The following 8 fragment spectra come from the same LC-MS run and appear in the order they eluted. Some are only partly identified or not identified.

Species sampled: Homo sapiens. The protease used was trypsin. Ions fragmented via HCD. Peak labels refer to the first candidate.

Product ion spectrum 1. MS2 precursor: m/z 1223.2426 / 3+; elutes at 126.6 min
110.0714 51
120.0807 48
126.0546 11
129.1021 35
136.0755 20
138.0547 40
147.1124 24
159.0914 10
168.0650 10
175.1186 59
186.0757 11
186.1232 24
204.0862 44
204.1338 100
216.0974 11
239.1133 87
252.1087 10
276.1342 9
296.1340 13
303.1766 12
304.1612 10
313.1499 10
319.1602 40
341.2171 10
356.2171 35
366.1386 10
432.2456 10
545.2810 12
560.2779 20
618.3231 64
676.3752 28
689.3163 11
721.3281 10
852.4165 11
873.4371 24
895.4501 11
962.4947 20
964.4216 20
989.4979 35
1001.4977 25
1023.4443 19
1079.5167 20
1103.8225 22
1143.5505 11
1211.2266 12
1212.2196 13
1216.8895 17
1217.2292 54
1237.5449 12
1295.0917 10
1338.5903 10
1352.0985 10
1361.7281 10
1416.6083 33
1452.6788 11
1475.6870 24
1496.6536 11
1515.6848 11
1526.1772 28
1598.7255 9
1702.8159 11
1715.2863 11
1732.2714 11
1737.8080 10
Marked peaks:
| m/z | ion |
|---|---|
| 204.1338 | y2 |
| 239.1133 | b2 |
| 618.3231 | y5 |
| 1217.2292 | p-18^3 |
| 110.0714 | imm. H |
| 120.0807 | imm. F |
| 319.1602 | y3 |
| 129.1021 | y1-18 |
| 676.3752 | b7 |
| 147.1124 | y1 |
| 186.1232 | y2-18 |
| 962.4947 | y8 |
| 296.1340 | b3 |
| 1237.5449 | y10 |
| 545.2810 | b6-18 |
| 1496.6536 | y27^2 |
| 216.0974 | int(NT) |
| 1715.2863 | y32^2 |
| 1338.5903 | y11 |
| 432.2456 | y4 |
| 159.0914 | imm. W |
| 313.1499 | int(PNT) |
| 1352.0985 | y24^2 |
| 276.1342 | int(QF) |
Rank 1: HTGPGLLSMANSGPNTN[Deamidated]GSQFFLTC[Carbamidomethyl]DKTDWLDGK (prob. 60%); HTGPGLLSMANSGPN[Deamidated]TNGSQFFLTC[Carbamidomethyl]DKTDWLDGK (prob. 10%); HTGPGLLSMANSGPNTNGSQFFLTC[Carbamidomethyl]DKTDWLDGK picked at isotope +1 (prob. 10%); HTGPGLLSMANSGPNTNGSQ[Deamidated]FFLTC[Carbamidomethyl]DKTDWLDGK (prob. 5%)
From protein: Peptidyl-prolyl cis-trans isomerase E (PPIE, Q9UNP9)

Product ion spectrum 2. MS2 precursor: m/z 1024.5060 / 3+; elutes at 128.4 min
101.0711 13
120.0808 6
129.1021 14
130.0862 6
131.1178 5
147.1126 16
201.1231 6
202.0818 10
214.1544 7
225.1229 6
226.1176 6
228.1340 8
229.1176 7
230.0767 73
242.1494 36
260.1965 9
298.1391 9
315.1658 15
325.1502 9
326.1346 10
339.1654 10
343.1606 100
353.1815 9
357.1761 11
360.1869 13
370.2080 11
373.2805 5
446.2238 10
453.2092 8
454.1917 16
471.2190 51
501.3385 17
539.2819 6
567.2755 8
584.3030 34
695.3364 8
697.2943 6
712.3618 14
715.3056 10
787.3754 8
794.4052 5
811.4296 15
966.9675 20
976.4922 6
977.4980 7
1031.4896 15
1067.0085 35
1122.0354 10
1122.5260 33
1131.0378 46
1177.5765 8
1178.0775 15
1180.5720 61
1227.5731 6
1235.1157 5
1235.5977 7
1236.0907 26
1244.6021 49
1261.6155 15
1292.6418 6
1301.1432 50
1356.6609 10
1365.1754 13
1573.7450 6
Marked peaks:
| m/z | ion |
|---|---|
| 343.1606 | b3 |
| 230.0767 | b2 |
| 1180.5720 | y20^2 |
| 471.2190 | b4 |
| 1301.1432 | y22^2 |
| 1244.6021 | y21^2 |
| 1131.0378 | y19^2 |
| 242.1494 | int(LQ) |
| 1067.0085 | y18^2 |
| 584.3030 | b5 |
| 1236.0907 | y21-17^2 |
| 966.9675 | y16^2 |
| 501.3385 | y4 |
| 454.1917 | b4-17 |
| 147.1126 | y1 |
| 1261.6155 | y10 |
| 1031.4896 | y17^2 |
| 315.1658 | a3 |
| 811.4296 | b7 |
| 712.3618 | b6 |
| 129.1021 | y1-18 |
| 101.0711 | imm. Q |
| 1365.1754 | y23^2 |
| 370.2080 | int(QLQ) |
| 357.1761 | int(DLQ) |
| 1356.6609 | y23-17^2 |
| 326.1346 | b3-17 |
| 1122.0354 | y19-18^2 |
| 202.0818 | a2 |
| 260.1965 | y2 |
| 325.1502 | b3-18 |
| 567.2755 | b5-17 |
| 228.1340 | int(QV) |
| 453.2092 | b4-18 |
| 695.3364 | b6-17 |
| 1235.5977 | y21-18^2 |
| 229.1176 | int(DL) |
| 214.1544 | int(LQ-28) |
| 130.0862 | y1-17 |
| 201.1231 | int(DL-28) |
| 373.2805 | y3 |
| 794.4052 | b7-17 |
Rank 1: NDLQLQVQAESENLLDAEERC[Carbamidomethyl]DQLIK (prob. 99%)
Modifications: carbamidomethylation on C21
Molecular formula: C127H211N37O49S
From protein: Myosin-3 (MYH3, P11055)

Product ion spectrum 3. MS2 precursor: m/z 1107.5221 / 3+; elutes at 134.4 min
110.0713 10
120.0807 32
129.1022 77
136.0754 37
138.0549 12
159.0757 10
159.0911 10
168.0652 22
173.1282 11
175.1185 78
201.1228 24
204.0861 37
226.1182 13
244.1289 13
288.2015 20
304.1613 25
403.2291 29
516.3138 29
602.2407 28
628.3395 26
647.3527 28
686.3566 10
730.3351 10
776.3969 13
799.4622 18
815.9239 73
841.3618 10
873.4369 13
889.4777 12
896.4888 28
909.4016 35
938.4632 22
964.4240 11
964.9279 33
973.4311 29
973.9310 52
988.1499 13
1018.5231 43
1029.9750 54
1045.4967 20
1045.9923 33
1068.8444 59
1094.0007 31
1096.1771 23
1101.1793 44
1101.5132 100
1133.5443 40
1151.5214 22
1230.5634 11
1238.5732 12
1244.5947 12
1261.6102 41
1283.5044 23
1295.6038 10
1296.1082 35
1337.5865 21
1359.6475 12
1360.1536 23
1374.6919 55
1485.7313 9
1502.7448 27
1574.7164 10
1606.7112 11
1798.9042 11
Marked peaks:
| m/z | ion |
|---|---|
| 1101.5132 | p-17^3 |
| 175.1185 | y1 |
| 815.9239 | y13^2 |
| 1068.8444 | y27^3 |
| 1374.6919 | y11 |
| 1029.9750 | b18^2 |
| 973.9310 | b17^2+i |
| 1101.1793 | p-18^3 |
| 1018.5231 | y8 |
| 1261.6102 | y10 |
| 1133.5443 | y9 |
| 1296.1082 | y21^2+i |
| 909.4016 | b16^2 |
| 964.9279 | b17-17^2 |
| 1045.9923 | y17^2 |
| 1094.0007 | b19^2 |
| 403.2291 | y3 |
| 516.3138 | y4 |
| 973.4311 | b17^2 |
| 602.2407 | b6 |
| 647.3527 | y5 |
| 1502.7448 | y12 |
| 304.1613 | y2 |
| 201.1228 | int(LS) |
| 1360.1536 | y22^2+i |
| 1151.5214 | b20^2 |
| 873.4369 | y14^2 |
| 776.3969 | y6 |
| 244.1289 | int(DK) |
| 889.4777 | y7 |
| 1359.6475 | y22^2 |
| 964.4240 | b17-18^2 |
| 173.1282 | int(LS-28) |
| 841.3618 | b8-18 |
| 730.3351 | b7 |
| 159.0757 | a2 |
| 1295.6038 | y21^2 |
| 1485.7313 | y12-17 |
Rank 1: DAGDKDKEQELSEEDKQLQDELEMLVER picked at isotope +1 (prob. 90%)
Modifications: none
Molecular formula: C136H223N37O57S
From protein: 26S proteasome non-ATPase regulatory subunit 2 (PSMD2, Q13200)

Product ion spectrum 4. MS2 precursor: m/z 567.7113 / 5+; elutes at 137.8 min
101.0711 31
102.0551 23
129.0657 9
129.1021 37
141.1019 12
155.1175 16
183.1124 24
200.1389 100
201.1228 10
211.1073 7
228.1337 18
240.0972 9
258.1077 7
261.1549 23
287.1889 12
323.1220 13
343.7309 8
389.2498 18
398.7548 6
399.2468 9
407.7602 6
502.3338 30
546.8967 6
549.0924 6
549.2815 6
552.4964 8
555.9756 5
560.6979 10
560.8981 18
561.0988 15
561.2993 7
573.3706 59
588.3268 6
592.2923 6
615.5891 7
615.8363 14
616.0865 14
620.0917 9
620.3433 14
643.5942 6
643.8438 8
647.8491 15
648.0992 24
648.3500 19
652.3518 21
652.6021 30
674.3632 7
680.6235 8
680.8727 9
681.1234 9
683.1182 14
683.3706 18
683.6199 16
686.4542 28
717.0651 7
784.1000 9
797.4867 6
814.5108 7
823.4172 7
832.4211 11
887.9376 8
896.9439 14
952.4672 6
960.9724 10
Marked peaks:
| m/z | ion |
|---|---|
| 200.1389 | a2 |
| 573.3706 | y6 |
| 129.1021 | y1-18 |
| 101.0711 | imm. Q |
| 502.3338 | y5 |
| 686.4542 | y7 |
| 261.1549 | y3 |
| 102.0551 | imm. E |
| 228.1337 | b2 |
| 389.2498 | y4 |
| 287.1889 | y6^2 |
| 399.2468 | y8-17^2 |
| 343.7309 | y7^2 |
| 717.0651 | y19^3 |
| 674.3632 | y18^3 |
| 211.1073 | b2-17 |
| 814.5108 | y8 |
| 797.4867 | y8-17 |
| 407.7602 | y8^2 |
Rank 1: NLEQTVKDLQHRLDEAEQLALKGGK picked at isotope +1 (prob. 90%)
Modifications: none
Molecular formula: C121H205N37O41

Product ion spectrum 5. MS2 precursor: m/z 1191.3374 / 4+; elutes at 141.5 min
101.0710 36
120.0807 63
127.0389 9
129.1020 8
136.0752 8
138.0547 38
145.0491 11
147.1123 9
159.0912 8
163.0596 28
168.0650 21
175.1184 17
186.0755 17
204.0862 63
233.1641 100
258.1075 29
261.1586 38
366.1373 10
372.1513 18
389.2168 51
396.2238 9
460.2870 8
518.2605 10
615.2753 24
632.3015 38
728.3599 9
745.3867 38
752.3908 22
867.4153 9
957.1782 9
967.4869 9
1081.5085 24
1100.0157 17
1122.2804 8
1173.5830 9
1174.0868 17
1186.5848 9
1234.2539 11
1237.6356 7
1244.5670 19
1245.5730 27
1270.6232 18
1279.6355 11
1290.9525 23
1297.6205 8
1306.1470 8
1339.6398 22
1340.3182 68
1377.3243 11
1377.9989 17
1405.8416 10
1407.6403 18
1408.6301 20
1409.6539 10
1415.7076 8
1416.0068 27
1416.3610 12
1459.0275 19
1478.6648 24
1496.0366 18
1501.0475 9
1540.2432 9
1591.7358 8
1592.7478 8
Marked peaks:
| m/z | ion |
|---|---|
| 233.1641 | a2 |
| 120.0807 | imm. F |
| 389.2168 | b3 |
| 632.3015 | b5 |
| 745.3867 | b6 |
| 261.1586 | b2 |
| 101.0710 | imm. Q |
| 258.1075 | int(QE) |
| 1245.5730 | y10+i |
| 1081.5085 | y9 |
| 1478.6648 | y12 |
| 615.2753 | b5-17 |
| 1339.6398 | y34^3 |
| 752.3908 | y6 |
| 1244.5670 | y10 |
| 372.1513 | int(QEN) |
| 1407.6403 | y11 |
| 1377.3243 | y35^3 |
| 518.2605 | b4 |
| 728.3599 | b6-17 |
| 1186.5848 | p-18^4 |
| 147.1123 | y1 |
| 1501.0475 | y38^3 |
| 867.4153 | y7 |
| 129.1020 | y1-18 |
| 1592.7478 | y13+i |
| 460.2870 | y4 |
| 136.0752 | imm. Y |
| 1591.7358 | y13 |
Rank 1: FIQENIFGIC[Carbamidomethyl]PHMTEDNKDLIQGKDLLIAYYDVDYEKNAK picked at isotope +1 (prob. 85%)
Modifications: carbamidomethylation on C10
Molecular formula: C214H326N52O67S2
From protein: Protein disulfide-isomerase A3 (PDIA3, P30101)

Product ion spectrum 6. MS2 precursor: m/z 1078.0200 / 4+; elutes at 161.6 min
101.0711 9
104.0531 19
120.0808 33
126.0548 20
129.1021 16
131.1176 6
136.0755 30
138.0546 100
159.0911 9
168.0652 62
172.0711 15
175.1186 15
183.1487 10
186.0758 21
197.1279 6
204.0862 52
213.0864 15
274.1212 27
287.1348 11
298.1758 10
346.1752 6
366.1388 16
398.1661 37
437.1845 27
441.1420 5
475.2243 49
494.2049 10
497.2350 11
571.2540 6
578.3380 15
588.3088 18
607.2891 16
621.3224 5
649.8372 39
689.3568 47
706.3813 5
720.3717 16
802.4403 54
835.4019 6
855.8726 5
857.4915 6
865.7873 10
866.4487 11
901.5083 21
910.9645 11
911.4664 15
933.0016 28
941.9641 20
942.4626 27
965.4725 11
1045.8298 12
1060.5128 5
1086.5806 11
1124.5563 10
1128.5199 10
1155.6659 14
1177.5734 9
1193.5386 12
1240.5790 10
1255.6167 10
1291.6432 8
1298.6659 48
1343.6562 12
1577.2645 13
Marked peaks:
| m/z | ion |
|---|---|
| 802.4403 | y7 |
| 475.2243 | y4 |
| 1298.6659 | y12 |
| 689.3568 | y6 |
| 649.8372 | y12^2 |
| 398.1661 | int(PDGQ) |
| 120.0808 | imm. F |
| 136.0755 | imm. Y |
| 437.1845 | b3 |
| 274.1212 | b2 |
| 901.5083 | y8 |
| 104.0531 | imm. M |
| 588.3088 | y5 |
| 720.3717 | b6 |
| 607.2891 | b5 |
| 213.0864 | int(PD) |
| 172.0711 | int(GN) |
| 175.1186 | y1 |
| 497.2350 | int(PDGQV) |
| 1086.5806 | y10 |
| 287.1348 | y2-17 |
| 494.2049 | int(C[Carbamidomethyl]YVA) |
| 101.0711 | imm. Q |
| 835.4019 | b7 |
| 706.3813 | y13^2 |
Rank 1: LC[Carbamidomethyl]YVALDFENEMATAASSSSLEKSYELPDGQVITIGNER picked at isotope +1 (prob. 90%)
Modifications: carbamidomethylation on C2
Molecular formula: C185H291N47O67S2

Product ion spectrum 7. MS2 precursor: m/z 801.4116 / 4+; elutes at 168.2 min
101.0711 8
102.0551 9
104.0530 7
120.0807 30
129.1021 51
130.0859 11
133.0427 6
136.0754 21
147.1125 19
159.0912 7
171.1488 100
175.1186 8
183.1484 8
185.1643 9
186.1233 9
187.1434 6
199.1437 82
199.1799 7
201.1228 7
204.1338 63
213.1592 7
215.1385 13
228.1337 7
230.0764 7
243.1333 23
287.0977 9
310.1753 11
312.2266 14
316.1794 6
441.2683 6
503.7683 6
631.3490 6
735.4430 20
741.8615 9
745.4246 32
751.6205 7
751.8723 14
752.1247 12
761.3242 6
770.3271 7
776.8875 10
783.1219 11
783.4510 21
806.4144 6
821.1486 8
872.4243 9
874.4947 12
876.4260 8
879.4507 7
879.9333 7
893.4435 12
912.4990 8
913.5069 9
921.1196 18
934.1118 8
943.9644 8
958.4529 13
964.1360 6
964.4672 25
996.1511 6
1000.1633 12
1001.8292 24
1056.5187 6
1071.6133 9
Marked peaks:
| m/z | ion |
|---|---|
| 171.1488 | a2 |
| 199.1437 | b2 |
| 204.1338 | y2 |
| 129.1021 | y1-18 |
| 120.0807 | imm. F |
| 964.4672 | y24^3+i |
| 1001.8292 | y25^3 |
| 243.1333 | int(IE) |
| 147.1125 | y1 |
| 921.1196 | y23^3 |
| 312.2266 | b3 |
| 751.8723 | y25^4+i |
| 215.1385 | int(IE-28) |
| 1000.1633 | b25^3 |
| 752.1247 | y25^4+2i |
| 893.4435 | y8 |
| 130.0859 | y1-17 |
| 102.0551 | imm. E |
| 741.8615 | y13^2 |
| 186.1233 | y2-18 |
| 185.1643 | int(VI-28) |
| 101.0711 | imm. Q |
| 876.4260 | y8-17 |
| 943.9644 | y16^2 |
| 213.1592 | int(VI) |
| 230.0764 | int(GDG) |
| 751.6205 | y25^4 |
| 879.4507 | y15^2 |
| 441.2683 | b4 |
| 316.1794 | y6^2 |
| 503.7683 | y9^2 |
| 631.3490 | y6 |
| 964.1360 | y24^3 |
Rank 1: VVIEFNKDQLEEFKEAFELFDRVGDGK picked at isotope +1 (prob. 90%)
Modifications: none
Molecular formula: C146H221N35O46
From protein: Myosin light chain 6B (MYL6B, P14649)

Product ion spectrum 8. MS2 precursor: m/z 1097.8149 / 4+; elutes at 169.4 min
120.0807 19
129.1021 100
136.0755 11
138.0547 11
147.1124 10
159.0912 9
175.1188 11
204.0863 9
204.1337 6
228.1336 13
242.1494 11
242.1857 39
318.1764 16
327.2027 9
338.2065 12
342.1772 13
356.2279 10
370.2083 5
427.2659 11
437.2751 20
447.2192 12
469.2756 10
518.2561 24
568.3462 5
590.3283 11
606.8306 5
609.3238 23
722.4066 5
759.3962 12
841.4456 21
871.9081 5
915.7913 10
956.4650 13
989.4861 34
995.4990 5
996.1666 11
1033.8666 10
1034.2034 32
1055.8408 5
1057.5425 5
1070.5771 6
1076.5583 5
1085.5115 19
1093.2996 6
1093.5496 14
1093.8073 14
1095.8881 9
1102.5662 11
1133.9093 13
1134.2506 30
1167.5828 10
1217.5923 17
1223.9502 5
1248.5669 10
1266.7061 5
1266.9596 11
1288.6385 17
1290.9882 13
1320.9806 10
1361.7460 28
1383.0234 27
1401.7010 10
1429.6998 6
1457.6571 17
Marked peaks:
| m/z | ion |
|---|---|
| 129.1021 | y1-18 |
| 242.1857 | b2 |
| 989.4861 | y9 |
| 1034.2034 | b26^3+i |
| 518.2561 | y5 |
| 1217.5923 | y11 |
| 1288.6385 | y12 |
| 318.1764 | y3 |
| 1093.8073 | p-17^4+2i |
| 1093.5496 | p-17^4+i |
| 759.3962 | y7 |
| 447.2192 | y4 |
| 590.3283 | b5 |
| 1102.5662 | y10 |
| 996.1666 | b25^3 |
| 136.0755 | imm. Y |
| 427.2659 | b4 |
| 147.1124 | y1 |
| 1320.9806 | y34^3 |
| 356.2279 | b3 |
| 1033.8666 | b26^3 |
| 1095.8881 | b28^3 |
| 1093.2996 | p-17^4 |
| 204.1337 | y2 |
| 1057.5425 | b27^3 |
Rank 1: LKNAYEEALDQLETVKRENKNLEQEIADLTEQIAENGK picked at isotope +1 (prob. 85%)
Modifications: none
Molecular formula: C187H308N52O69
From protein: Myosin-3 (MYH3, P11055)